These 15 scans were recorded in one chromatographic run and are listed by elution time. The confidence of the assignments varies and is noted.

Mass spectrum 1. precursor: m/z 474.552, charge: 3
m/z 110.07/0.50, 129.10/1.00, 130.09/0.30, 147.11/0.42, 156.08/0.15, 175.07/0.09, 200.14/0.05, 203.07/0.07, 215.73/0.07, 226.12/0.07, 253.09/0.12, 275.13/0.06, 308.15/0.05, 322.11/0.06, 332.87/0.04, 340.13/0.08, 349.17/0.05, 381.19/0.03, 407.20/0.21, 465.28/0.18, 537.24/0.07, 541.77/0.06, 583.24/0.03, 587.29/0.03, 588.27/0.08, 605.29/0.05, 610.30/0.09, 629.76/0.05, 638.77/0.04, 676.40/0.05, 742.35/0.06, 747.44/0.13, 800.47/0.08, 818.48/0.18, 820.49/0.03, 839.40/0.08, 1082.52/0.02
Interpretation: SDHDKPHQQSDK
Assignment confidence: secure
Marked peaks: Imm-H at 110.07, y1-H2O at 129.10, y1-NH3 at 130.09, y1 at 147.11, a2 at 175.07, b2 at 203.07, internal DH at 253.09, b3-H2O at 322.11, b3 at 340.13, y3 at 349.17, internal HDK at 381.19, y10+++ at 407.20, b9++ at 537.24, y9++ at 541.77, b5 at 583.24, y5-NH3 at 588.27, y5 at 605.29, y10++ at 610.30, b11-NH3++ at 629.76, y6 at 742.35, y7 at 839.40, y9 at 1082.52

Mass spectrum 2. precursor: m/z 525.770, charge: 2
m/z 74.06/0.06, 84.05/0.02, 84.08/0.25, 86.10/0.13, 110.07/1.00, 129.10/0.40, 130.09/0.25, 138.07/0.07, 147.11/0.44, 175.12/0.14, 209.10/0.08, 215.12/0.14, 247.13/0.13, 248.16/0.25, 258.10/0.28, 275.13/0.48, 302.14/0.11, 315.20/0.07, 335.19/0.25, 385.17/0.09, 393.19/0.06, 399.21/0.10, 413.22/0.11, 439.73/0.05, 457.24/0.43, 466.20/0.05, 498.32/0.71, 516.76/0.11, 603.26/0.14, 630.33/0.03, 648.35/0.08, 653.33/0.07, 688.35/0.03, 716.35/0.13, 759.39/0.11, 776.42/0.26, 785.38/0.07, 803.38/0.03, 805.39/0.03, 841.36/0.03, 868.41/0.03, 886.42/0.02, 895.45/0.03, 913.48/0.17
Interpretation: HHQEALSTK
Assignment confidence: secure
Marked peaks: Imm-T at 74.06, Imm-E-H2O at 84.05, Imm-K-NH3 at 84.08, Imm-L/I at 86.10, Imm-H at 110.07, y1-H2O at 129.10, y1-NH3 at 130.09, y1 at 147.11, a2 at 247.13, y2 at 248.16, b2 at 275.13, b5++ at 302.14, y3 at 335.19, b3-H2O at 385.17, b7-H2O++ at 393.19, y8++ at 457.24, internal HQEA at 466.20, precursor-H2O++ at 516.76, b5 at 603.26, y6 at 648.35, b6 at 716.35, y7-NH3 at 759.39, y7 at 776.42, b7-H2O at 785.38, b7 at 803.38, b8-H2O at 886.42, y8 at 913.48

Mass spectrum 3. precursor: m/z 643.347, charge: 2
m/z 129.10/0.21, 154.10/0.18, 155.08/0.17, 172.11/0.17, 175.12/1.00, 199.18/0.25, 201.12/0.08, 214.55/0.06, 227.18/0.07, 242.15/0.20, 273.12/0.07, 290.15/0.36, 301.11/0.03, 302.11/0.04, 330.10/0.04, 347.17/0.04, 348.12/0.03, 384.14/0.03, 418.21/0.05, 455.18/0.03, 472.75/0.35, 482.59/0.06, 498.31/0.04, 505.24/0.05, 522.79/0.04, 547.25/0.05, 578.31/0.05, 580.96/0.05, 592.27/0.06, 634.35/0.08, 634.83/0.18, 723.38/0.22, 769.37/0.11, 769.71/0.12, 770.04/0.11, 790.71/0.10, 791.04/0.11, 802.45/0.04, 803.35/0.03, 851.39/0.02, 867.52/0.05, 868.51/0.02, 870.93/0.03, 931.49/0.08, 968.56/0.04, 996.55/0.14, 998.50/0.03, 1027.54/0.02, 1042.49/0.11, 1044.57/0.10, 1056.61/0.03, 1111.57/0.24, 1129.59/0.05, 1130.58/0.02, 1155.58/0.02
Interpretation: LIDRQLQEDR
Assignment confidence: secure
Marked peaks: y1 at 175.12, a2 at 199.18, b2 at 227.18, internal QL at 242.15, y2-NH3 at 273.12, y2 at 290.15, y7++ at 472.75, b4 at 498.31, y4 at 547.25, precursor-NH3++ at 634.83, b8 at 996.55, y8-NH3 at 1042.49, b9 at 1111.57, y9-NH3 at 1155.58

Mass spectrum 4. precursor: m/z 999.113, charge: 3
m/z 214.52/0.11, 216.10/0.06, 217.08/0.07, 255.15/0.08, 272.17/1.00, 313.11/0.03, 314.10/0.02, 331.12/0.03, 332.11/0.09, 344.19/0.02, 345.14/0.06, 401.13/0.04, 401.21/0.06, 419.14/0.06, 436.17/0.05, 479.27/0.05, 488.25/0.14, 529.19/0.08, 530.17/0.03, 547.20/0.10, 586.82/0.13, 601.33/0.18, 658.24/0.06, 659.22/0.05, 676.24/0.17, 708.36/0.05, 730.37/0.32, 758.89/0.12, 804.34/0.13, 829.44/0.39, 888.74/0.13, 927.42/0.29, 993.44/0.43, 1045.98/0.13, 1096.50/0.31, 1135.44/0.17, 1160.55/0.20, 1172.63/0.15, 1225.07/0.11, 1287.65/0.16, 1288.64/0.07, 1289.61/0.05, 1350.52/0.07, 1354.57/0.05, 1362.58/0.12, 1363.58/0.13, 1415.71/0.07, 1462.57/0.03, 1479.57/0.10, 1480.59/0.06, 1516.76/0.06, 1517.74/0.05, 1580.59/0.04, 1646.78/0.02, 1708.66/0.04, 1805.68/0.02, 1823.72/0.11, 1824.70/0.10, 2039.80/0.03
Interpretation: TDDSQEKTDDSQETQDSQKVELSEPR
Assignment confidence: secure
Marked peaks: internal SQ at 216.10, b2 at 217.08, y2-NH3 at 255.15, y2 at 272.17, internal DSQ-H2O at 313.11, b3-H2O at 314.10, internal DSQ at 331.12, b3 at 332.11, internal SQK at 344.19, internal SQE at 345.14, b4-H2O at 401.13, y3 at 401.21, b4 at 419.14, y8++ at 479.27, y4 at 488.25, b5-H2O at 529.19, b5-NH3 at 530.17, b5 at 547.20, y10++ at 586.82, y5 at 601.33, b6-H2O at 658.24, b6-NH3 at 659.22, b6 at 676.24, y12++ at 708.36, y6 at 730.37, y13++ at 758.89, b7 at 804.34, y7 at 829.44, y23+++ at 888.74, precursor-NH3+++ at 993.44, y18++ at 1045.98, y19++ at 1096.50, b10 at 1135.44, y20++ at 1160.55, y10 at 1172.63, y21++ at 1225.07, y11 at 1287.65, b12 at 1350.52, b24++ at 1362.58, y12 at 1415.71, b13 at 1479.57, y13 at 1516.76, b15 at 1708.66, b16-H2O at 1805.68, b16 at 1823.72

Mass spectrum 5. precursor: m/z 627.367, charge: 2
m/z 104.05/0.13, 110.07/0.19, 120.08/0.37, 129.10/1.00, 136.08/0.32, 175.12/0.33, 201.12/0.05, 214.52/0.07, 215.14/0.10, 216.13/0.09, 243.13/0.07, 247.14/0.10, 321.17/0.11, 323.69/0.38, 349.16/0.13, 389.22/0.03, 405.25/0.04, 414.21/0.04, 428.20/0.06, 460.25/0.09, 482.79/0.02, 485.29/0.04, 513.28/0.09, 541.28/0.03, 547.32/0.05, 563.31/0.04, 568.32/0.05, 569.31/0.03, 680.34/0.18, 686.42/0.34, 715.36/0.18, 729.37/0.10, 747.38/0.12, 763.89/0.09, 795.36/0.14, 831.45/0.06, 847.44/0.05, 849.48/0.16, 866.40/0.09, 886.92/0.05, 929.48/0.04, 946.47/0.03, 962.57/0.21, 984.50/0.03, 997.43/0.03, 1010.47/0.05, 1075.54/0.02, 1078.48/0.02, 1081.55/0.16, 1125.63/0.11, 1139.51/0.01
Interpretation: KYLYPTTLVR
Assignment confidence: secure
Marked peaks: Imm-Y at 136.08, y1 at 175.12, b3 at 405.25, b4 at 568.32, y6 at 686.42, y7 at 849.48, y8 at 962.57, y9 at 1125.63
Looks chimeric with: RQEVFSLSQPGGHPHNWTAISR/4 at m/z 626.82, with b3 at 414.21, b4 at 513.28, y5 at 547.32, b6 at 747.38, y7 at 847.44, y8 at 984.50, y9 at 1081.55

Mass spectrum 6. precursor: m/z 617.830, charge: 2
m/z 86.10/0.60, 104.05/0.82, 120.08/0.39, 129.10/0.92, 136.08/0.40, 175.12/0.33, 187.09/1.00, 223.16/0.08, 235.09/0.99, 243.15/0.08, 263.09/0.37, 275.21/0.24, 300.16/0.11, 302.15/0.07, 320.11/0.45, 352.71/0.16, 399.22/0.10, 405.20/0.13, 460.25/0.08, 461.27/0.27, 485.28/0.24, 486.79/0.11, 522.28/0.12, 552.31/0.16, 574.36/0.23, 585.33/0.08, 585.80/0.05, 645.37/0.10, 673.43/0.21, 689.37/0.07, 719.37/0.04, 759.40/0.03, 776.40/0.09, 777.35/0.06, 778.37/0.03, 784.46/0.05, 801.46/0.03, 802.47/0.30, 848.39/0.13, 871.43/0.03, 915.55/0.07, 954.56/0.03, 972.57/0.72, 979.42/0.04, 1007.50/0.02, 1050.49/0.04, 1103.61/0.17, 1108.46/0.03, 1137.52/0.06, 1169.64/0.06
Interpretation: MMGLEVLGEKK
Assignment confidence: secure
Marked peaks: Imm-L/I at 86.10, Imm-M at 104.05, y1-H2O at 129.10, a2 at 235.09, b2 at 263.09, y2 at 275.21, internal GLE at 300.16, internal MGL at 302.15, b3 at 320.11, internal GLEV at 399.22, y4 at 461.27, y9++ at 486.79, y10++ at 552.31, y5 at 574.36, y6 at 673.43, y7-H2O at 784.46, y7 at 802.47, y8 at 915.55, y9-H2O at 954.56, y9 at 972.57, y10 at 1103.61

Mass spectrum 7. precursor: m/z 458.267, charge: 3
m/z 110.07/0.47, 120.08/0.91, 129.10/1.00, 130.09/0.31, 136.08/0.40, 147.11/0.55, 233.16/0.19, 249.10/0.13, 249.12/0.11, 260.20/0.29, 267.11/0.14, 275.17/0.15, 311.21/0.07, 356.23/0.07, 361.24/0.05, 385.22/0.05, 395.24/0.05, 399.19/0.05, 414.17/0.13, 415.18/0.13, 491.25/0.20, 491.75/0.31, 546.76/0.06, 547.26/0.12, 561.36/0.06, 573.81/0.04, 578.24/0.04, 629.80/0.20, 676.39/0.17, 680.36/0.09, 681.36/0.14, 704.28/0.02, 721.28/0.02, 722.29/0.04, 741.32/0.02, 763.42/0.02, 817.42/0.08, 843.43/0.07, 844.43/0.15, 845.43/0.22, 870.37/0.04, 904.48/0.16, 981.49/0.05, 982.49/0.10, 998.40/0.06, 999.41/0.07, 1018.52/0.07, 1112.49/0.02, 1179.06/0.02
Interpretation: IIKNPMDLSTIK
Assignment confidence: secure
Marked peaks: y1-H2O at 129.10, y1-NH3 at 130.09, y1 at 147.11, y2 at 260.20, b5-NH3++ at 275.17, internal IKN at 356.23, y3 at 361.24, y5 at 561.36, y10++ at 573.81, y6 at 676.39, y8 at 904.48, y9 at 1018.52

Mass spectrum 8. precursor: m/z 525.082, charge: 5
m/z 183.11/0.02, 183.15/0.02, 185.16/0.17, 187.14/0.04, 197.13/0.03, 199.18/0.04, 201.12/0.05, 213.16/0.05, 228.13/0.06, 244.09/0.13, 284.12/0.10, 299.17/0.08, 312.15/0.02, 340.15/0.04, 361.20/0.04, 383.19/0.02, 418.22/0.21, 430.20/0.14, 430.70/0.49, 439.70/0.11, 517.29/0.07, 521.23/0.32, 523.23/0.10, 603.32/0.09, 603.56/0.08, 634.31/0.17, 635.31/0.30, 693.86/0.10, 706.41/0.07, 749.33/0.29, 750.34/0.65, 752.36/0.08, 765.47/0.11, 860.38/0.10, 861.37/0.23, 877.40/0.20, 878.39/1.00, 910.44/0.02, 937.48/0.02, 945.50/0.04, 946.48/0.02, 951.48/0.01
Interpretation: IVGPVEHDKFIESHALEFELRR
Assignment confidence: uncertain
Marked peaks: a2 at 185.16, b2 at 213.16, y8++ at 517.29, y11++ at 693.86, y15++ at 945.50
Looks chimeric with: AVQDLCGWR/2 at m/z 524.26, with b3 at 299.17, y2 at 361.20, y3 at 418.22, y4 at 521.23, y5 at 634.31, y7 at 877.40

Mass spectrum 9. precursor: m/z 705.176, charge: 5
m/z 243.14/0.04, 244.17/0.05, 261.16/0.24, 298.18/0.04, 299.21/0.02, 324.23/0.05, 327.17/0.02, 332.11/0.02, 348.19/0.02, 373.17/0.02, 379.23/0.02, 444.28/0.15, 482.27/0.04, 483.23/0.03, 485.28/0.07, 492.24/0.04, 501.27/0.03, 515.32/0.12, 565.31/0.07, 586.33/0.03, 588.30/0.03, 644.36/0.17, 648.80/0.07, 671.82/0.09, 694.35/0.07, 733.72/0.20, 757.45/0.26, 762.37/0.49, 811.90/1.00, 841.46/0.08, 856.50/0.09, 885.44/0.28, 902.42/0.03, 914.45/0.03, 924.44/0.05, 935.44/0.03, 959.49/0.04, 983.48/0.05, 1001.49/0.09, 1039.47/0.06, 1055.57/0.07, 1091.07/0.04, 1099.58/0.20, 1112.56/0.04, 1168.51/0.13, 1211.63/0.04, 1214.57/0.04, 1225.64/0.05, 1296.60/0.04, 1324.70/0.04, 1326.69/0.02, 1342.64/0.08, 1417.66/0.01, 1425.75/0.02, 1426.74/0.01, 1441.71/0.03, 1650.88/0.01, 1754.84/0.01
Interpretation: VGSEKPGATSSPLLPPDHTPKPSGAEQVLEAPLSK
Assignment confidence: probable
Marked peaks: internal SPL at 298.18, internal PLL at 324.23, internal PGAT at 327.17, b4 at 373.17, y7++ at 379.23, y4 at 444.28, b11-H2O++ at 492.24, b5 at 501.27, y5 at 515.32, y6 at 644.36, y7 at 757.45, b10 at 914.45, b11-H2O at 983.48, b11 at 1001.49, y21-NH3++ at 1091.07, y21++ at 1099.58, b13 at 1211.63, b14 at 1324.70, y14 at 1425.75

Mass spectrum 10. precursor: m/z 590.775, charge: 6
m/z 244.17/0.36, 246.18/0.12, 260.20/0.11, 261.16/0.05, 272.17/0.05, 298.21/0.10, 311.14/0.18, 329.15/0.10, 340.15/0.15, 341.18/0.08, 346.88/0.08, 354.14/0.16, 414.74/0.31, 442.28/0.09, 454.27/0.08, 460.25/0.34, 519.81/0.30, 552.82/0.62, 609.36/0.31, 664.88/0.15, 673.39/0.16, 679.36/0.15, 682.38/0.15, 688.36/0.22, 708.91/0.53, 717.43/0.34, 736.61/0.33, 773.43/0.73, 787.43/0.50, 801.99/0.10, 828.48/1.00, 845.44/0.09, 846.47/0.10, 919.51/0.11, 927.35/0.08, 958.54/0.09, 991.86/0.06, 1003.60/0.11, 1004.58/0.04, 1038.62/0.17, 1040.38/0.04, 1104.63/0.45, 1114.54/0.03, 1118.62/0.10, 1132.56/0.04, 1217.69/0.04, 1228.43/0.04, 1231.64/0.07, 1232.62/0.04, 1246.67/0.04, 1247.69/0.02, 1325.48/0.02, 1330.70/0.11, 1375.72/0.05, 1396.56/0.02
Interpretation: SHETDGGSAHGDEEDDGPHFEPVVPLPDKIEVK
Assignment confidence: uncertain
Marked peaks: y2 at 246.18, internal PDK at 341.18, y9+++ at 346.88, b3 at 354.14, y7++ at 414.74, internal LPDK at 454.27, y9++ at 519.81, internal PDKIEV at 682.38, y7 at 828.48, y9 at 1038.62

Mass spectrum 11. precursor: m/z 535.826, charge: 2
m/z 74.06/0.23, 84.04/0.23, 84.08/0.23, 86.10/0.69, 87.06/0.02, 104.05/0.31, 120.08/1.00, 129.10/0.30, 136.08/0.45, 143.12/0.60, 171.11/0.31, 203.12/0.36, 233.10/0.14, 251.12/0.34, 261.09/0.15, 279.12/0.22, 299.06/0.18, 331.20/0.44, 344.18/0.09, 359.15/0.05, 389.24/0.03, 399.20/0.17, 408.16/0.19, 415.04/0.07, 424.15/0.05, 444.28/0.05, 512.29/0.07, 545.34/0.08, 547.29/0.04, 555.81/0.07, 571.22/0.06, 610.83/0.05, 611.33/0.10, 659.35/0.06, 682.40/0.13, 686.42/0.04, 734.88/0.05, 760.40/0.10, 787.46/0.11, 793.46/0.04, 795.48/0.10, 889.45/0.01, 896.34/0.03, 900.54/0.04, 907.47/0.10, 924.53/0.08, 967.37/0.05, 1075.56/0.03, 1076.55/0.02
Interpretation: GIITEIIPSK
Assignment confidence: secure
Marked peaks: Imm-T at 74.06, Imm-E-H2O at 84.04, Imm-K-NH3 at 84.08, Imm-L/I at 86.10, y1-H2O at 129.10, a2 at 143.12, b2 at 171.11, y3 at 331.20, internal ITE at 344.18, y4 at 444.28, y6 at 686.42, y7 at 787.46, y8 at 900.54
Looks chimeric with: FMEYVTEQWELHRLEK/4 at m/z 535.27, with b2 at 279.12, y3 at 389.24, b3 at 408.16, y4 at 545.34, b4 at 571.22, y5 at 682.40, y6 at 795.48, y7 at 924.53

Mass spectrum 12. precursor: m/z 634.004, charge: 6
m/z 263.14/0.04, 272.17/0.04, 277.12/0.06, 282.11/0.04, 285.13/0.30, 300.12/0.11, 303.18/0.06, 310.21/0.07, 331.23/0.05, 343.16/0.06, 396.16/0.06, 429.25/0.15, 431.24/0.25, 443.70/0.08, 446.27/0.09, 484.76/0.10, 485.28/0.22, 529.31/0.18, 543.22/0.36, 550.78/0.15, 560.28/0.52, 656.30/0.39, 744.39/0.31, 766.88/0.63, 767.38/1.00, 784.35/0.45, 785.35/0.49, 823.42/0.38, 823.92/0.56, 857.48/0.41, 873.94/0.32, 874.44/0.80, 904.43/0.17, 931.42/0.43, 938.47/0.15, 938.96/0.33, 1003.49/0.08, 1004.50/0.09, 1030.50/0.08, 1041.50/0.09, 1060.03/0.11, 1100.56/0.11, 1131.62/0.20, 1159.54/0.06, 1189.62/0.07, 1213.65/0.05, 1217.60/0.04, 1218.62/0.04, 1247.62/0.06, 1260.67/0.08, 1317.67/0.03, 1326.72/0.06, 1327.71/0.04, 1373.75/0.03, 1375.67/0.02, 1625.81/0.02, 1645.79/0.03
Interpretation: IKDMLNIPSSASHSLHPVLLPSDVFDQPQSVGNKK
Assignment confidence: uncertain
Marked peaks: y8++ at 429.25, y4 at 446.27, y9-NH3++ at 484.76, y10++ at 550.78, y15++ at 823.42, y15++ iso1 at 823.92, y8 at 857.48, y10 at 1100.56, b23-NH3++ at 1218.62, y11 at 1247.62, y15 at 1645.79
Looks chimeric with: HFEELETIMDREKEALEQQR/4 at m/z 633.56, with b2 at 285.13, y2 at 303.18, y3 at 431.24, b4 at 543.22, y4 at 560.28, b5 at 656.30, y6 at 744.39

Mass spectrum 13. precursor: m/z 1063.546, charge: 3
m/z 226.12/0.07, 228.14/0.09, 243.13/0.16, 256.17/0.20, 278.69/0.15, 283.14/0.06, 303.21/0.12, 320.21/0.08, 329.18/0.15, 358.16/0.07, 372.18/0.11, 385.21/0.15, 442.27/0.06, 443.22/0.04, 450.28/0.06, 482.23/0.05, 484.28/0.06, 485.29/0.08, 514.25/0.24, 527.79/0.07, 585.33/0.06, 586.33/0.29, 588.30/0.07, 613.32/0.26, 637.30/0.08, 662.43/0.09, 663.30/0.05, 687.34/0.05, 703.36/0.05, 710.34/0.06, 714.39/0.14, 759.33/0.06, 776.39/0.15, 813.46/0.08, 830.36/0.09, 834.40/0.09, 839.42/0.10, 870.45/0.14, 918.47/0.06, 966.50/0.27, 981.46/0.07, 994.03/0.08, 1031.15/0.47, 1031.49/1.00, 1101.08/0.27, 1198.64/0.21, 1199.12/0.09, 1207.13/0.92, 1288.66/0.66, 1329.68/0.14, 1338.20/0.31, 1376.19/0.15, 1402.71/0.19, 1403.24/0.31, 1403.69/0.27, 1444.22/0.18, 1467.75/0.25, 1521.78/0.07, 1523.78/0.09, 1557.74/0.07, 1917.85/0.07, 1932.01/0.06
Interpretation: AALEEVYPDLTPEENRRNSLGGDVLFVGK
Assignment confidence: probable
Marked peaks: internal LGG at 228.14, b3 at 256.17, y3 at 303.21, internal EEV at 358.16, internal LEE at 372.18, b4 at 385.21, internal ALEE at 443.22, y4 at 450.28, b5 at 514.25, b6 at 613.32, y6 at 662.43, b7 at 776.39, y18++ at 994.03, y20++ at 1101.08, y22++ at 1207.13, y23++ at 1288.66, y24-NH3++ at 1329.68, y24++ at 1338.20, y25++ at 1402.71, b28++ at 1521.78, y27++ at 1523.78, b14 at 1557.74

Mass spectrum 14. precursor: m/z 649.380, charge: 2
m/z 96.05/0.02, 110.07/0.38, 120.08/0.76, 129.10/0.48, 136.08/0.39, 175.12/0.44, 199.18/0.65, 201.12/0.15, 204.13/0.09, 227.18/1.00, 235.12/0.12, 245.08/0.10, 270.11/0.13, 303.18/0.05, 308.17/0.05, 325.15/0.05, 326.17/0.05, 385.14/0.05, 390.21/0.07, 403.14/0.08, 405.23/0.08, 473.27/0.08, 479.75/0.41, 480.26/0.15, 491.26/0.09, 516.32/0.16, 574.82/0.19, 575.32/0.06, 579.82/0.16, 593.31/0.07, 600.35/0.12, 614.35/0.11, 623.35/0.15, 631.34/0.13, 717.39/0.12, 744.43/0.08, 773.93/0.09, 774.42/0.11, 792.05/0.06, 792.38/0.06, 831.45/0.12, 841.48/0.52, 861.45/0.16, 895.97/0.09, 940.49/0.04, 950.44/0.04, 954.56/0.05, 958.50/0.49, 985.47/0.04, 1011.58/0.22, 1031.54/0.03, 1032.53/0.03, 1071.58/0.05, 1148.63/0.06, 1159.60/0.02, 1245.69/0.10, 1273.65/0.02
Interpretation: LLLPSSSPLWGK
Assignment confidence: secure
Marked peaks: y1-H2O at 129.10, a2 at 199.18, y2 at 204.13, b2 at 227.18, y3 at 390.21, y9++ at 479.75, y5 at 600.35, y8 at 861.45, y9-H2O at 940.49, y9 at 958.50, y10 at 1071.58
Looks chimeric with: GTEDITSPHGIPLDLLDR/3 at m/z 650.34, with y1 at 175.12, b4 at 403.14, y4 at 516.32, y5 at 631.34, y7 at 841.48, y8 at 954.56, y9 at 1011.58, y11 at 1245.69

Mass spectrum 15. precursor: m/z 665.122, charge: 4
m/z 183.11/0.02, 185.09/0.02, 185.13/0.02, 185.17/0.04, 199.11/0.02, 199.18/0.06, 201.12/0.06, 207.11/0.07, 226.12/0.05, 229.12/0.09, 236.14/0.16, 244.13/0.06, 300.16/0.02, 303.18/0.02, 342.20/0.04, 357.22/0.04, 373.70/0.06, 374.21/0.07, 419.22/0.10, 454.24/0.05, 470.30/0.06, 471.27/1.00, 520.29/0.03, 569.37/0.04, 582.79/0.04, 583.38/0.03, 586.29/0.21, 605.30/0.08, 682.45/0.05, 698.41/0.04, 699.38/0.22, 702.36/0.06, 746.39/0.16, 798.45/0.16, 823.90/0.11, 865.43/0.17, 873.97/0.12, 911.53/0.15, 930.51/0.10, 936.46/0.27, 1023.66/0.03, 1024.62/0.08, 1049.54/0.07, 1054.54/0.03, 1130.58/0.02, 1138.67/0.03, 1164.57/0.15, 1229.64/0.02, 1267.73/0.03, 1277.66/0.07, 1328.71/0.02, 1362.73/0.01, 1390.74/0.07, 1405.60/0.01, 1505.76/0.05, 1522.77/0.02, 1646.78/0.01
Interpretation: AYVRDPYALDLIDKLLVLDPAQR
Assignment confidence: secure
Marked peaks: internal AL at 185.13, internal LD-CO at 201.12, a2 at 207.11, internal LD at 229.12, y4++ at 236.14, internal DK at 244.13, internal ALD at 300.16, y2 at 303.18, internal LDL at 342.20, y3 at 374.21, y4-NH3 at 454.24, internal LIDK at 470.30, y4 at 471.27, b10++ at 582.79, y5 at 586.29, b5 at 605.30, y6 at 699.38, b6 at 702.36, y7 at 798.45, b7 at 865.43, b15++ at 873.97, y8 at 911.53, b16++ at 930.51, b8 at 936.46, y9 at 1024.62, b9 at 1049.54, b10 at 1164.57, y11 at 1267.73, b11 at 1277.66, b12 at 1390.74, b13 at 1505.76

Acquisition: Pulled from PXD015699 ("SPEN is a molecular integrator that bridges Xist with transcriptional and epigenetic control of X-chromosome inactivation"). Biological source: Mus musculus. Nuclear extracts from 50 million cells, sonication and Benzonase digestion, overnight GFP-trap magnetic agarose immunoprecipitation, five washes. Sample conditions: material: nuclear extract; extract: GFP-trap immunoprecipitate. Digestion protease: trypsin. The instrument in this experiment was Q Exactive HF-X; ions were fragmented by HCD.